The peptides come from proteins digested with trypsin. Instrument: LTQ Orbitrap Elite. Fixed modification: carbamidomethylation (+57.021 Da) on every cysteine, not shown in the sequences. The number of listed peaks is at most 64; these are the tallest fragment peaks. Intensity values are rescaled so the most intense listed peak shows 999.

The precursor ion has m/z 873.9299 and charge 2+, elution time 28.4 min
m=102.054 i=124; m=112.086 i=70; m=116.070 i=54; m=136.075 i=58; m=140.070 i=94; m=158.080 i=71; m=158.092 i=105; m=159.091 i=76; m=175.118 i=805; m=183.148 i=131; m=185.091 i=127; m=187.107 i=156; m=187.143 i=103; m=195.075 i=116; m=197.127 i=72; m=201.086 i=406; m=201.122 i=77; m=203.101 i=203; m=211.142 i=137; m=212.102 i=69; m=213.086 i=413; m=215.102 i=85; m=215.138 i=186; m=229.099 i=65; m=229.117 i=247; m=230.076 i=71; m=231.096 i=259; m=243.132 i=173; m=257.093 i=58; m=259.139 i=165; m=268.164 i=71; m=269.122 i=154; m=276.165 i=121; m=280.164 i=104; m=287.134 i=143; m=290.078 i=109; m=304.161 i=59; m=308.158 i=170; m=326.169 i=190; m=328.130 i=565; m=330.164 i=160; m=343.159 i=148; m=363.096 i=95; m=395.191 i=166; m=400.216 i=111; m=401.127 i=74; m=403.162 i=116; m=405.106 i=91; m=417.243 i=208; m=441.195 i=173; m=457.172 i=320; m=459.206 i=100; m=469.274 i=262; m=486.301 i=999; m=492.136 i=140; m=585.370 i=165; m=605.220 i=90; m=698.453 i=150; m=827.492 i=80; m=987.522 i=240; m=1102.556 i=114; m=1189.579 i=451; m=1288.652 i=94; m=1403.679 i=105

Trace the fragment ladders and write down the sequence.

The neutral mass is 1745.845 Da for the 2+ precursor at m/z 873.9299.

y ions in order from the C-terminus, measured from water plus a proton (19.018):
y1 175.118: +156.100 = R
y2 276.165: +101.047 = T
y4 486.301: +210.136 = a gap consistent with L/I + P
y5 585.370: +99.069 = V
y6 698.453: +113.083 = L/I
y7 827.492: +129.039 = E
y8 987.522: +160.030 = C(+57.02)
y9 1102.556: +115.034 = D
y10 1189.579: +87.023 = S
y11 1288.652: +99.073 = V
y12 1403.679: +115.027 = D
Final y -> MH+: 343.17 = a stretch that the mass alone does not identify

b series, reading in from the N-terminus, initial value a proton (1.007):
b2 231.096: +230.089 = a gap consistent with E + T
b4 459.206: +228.110 = a gap consistent with D + L/I, or E + V, or M + P

From b 231.096, y 1403.679 and the neutral mass: 113.08 = L/I

Combined: [230.089]LDVSDCELV[210.136]TR. These steps give only the mass of each gap. Leu and Ile weigh the same, so both are written L.

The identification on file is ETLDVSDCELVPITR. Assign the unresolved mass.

230.089 Da is ET, whose residues add up to 230.090.
210.136 Da is PI, whose residues add up to 210.137.
The whole peptide comes to 1745.851 Da, against 1745.845 measured.

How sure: high, 99%
Peak labels: a1 102.05; R-17 immonium 112.09; y1-17 158.09; y1 175.12; internal PI-28 183.15; internal VS 187.11; internal TL-28 187.14; internal VP 197.13; internal LD-28 201.12; a2 203.10; internal PI 211.14; b2-18 213.09; internal DV 215.10; internal TL 215.14; internal LD 229.12; b2 231.10; internal EL 243.13; y2-17 259.14; y2 276.17; internal CE 290.08; b3-18 326.17; internal TLD 330.16; internal SDC 363.10; internal CEL 403.16; internal DCE 405.11; b4-18 441.20; b4 459.21; y4-17 469.27; y4 486.30; internal SDCE 492.14; y5 585.37; y6 698.45; y7 827.49; y8 987.52; y9 1102.56; y10 1189.58; y11 1288.65; y12 1403.68